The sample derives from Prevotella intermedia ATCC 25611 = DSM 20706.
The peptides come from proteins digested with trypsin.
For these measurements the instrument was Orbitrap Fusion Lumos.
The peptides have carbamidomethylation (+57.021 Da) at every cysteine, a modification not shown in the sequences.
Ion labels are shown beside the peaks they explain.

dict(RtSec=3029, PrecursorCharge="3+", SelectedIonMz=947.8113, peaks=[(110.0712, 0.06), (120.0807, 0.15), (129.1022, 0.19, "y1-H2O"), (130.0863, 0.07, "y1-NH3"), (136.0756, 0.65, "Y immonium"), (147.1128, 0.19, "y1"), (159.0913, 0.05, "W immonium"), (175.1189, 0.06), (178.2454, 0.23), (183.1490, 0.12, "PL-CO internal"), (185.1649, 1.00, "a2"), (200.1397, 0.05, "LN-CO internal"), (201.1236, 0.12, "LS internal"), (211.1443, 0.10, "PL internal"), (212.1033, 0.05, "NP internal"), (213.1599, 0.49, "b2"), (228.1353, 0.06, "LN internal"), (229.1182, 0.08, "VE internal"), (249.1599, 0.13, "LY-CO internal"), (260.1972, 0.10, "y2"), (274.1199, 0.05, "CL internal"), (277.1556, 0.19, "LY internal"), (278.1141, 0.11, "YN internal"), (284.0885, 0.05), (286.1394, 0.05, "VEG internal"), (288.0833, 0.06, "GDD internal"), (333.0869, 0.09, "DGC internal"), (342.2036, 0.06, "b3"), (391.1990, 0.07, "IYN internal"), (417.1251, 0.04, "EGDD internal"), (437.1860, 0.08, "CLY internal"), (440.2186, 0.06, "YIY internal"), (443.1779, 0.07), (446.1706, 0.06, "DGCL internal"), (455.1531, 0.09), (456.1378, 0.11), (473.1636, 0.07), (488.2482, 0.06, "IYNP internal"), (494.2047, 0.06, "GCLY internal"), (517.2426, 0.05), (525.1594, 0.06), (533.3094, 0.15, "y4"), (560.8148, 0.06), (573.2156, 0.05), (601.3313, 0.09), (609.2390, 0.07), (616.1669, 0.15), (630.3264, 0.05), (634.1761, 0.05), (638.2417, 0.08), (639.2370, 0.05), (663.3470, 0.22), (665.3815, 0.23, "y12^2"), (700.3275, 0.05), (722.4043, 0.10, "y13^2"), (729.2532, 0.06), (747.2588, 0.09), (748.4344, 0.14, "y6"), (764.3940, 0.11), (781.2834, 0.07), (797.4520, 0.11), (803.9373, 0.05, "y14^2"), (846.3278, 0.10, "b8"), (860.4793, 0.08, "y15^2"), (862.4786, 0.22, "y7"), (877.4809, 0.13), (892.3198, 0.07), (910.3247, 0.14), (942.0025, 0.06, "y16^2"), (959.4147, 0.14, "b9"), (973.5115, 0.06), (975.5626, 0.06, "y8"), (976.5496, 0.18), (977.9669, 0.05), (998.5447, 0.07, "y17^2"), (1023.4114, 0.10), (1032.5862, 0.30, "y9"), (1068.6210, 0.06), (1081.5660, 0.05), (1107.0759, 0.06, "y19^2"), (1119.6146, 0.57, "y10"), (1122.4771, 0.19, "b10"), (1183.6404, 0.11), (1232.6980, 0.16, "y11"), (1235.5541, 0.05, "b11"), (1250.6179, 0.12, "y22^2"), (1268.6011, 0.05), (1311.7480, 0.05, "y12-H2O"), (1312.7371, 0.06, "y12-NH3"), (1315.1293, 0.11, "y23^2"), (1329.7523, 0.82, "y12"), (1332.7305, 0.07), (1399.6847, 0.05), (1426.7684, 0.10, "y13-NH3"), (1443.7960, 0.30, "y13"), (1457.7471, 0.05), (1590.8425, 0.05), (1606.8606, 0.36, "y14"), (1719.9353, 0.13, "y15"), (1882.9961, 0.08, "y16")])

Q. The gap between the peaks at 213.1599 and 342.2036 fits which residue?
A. Gap: 129.0437 | Match: glutamate (E) | Residue mass: 129.0426

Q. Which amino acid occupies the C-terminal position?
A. Lysine (K).

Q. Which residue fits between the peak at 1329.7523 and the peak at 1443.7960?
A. Subtraction gives 114.0437, which matches the residue mass of asparagine (N) (114.0429).

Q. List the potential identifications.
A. IVEGDDGCLYIYNPLSGLNSKSWLK, confident

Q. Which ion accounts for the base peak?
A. m/z 185.1649, ion a2, the first 2 residues (IV), charge 1+, minus CO.

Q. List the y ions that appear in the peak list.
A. y1, y2, y4, y6, y7, y8, y9, y10, y11, y12, y13, y14, y15, y16, y17, y19, y22 and y23.

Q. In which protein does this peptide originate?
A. Lipocalin-like domain-containing protein (CUB97_07310, A0A2M8MA30), residues 60 to 84; it is shared, with other genes numbering 10.